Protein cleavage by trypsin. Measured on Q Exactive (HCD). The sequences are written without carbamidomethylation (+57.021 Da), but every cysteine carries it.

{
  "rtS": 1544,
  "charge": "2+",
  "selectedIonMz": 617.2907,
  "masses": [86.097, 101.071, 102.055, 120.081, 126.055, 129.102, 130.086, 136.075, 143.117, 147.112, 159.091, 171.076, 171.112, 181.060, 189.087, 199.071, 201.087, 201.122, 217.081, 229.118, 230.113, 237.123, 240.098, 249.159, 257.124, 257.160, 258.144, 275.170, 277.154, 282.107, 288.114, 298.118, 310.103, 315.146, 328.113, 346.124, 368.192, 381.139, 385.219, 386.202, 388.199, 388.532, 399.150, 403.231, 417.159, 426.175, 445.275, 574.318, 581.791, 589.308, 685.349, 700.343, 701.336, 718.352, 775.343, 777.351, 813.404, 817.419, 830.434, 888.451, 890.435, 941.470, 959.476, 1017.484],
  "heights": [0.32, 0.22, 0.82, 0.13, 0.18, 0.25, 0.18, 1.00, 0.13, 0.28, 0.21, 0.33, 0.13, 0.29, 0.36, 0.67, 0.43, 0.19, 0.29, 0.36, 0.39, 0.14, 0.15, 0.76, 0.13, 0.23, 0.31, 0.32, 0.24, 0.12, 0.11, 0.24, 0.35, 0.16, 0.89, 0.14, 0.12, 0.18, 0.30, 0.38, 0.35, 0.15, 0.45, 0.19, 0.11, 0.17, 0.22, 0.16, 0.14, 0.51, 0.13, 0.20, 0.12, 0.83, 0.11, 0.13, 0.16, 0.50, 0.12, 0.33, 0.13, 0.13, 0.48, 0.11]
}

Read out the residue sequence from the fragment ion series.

Precursor neutral mass is 1232.567 Da (m/z 617.2907, charge state 2+).

y ions, from the C-terminus, starting at water plus a proton (19.018):
y1 147.112: +128.094 = K
y2 275.170: +128.058 = Q
y3 403.231: +128.061 = Q
y4 589.308: +186.077 = W
y5 718.352: +129.044 = E
y6 817.419: +99.067 = V
y7 888.451: +71.032 = A
From: last y ion; to: whole peptide (MH+); difference: 345.12 = an unassigned stretch

b-ion series, N-terminus onward, starting at 1.007 (a proton):
b2 217.081: +216.074 = possibly D + T, or E + S (order not shown)
b3 346.124: +129.043 = E
b4 417.159: +71.035 = A

Result: <gap 216.074>EAVEWQQK, incomplete where a mass is shown.

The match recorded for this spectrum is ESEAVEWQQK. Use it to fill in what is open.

The gap of 216.074 is ES, calculated 216.075.
Total: 1232.567 Da calculated, 1232.567 Da from the precursor.

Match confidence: very strong, 99%
Labelled peaks: 101.071 Imm-Q; 102.055 a(1)+; 129.102 y(1)-H2O+; 130.086 y(1)-NH3+; 143.117 internal AV-CO; 147.112 y(1)+; 159.091 Imm-W; 171.112 internal AV; 189.087 a(2)+; 199.071 b(2)-H2O+; 201.087 internal EA; 201.122 internal VE-CO; 217.081 b(2)+; 229.118 internal VE; 257.124 internal QQ; 257.160 y(2)-H2O+; 258.144 y(2)-NH3+; 275.170 y(2)+; 315.146 internal WQ; 328.113 b(3)-H2O+; 346.124 b(3)+; 385.219 y(3)-H2O+; 386.202 y(3)-NH3+; 399.150 b(4)-H2O+; 403.231 y(3)+; 417.159 b(4)+; 589.308 y(4)+; 700.343 y(5)-H2O+; 718.352 y(5)+; 817.419 y(6)+; 888.451 y(7)+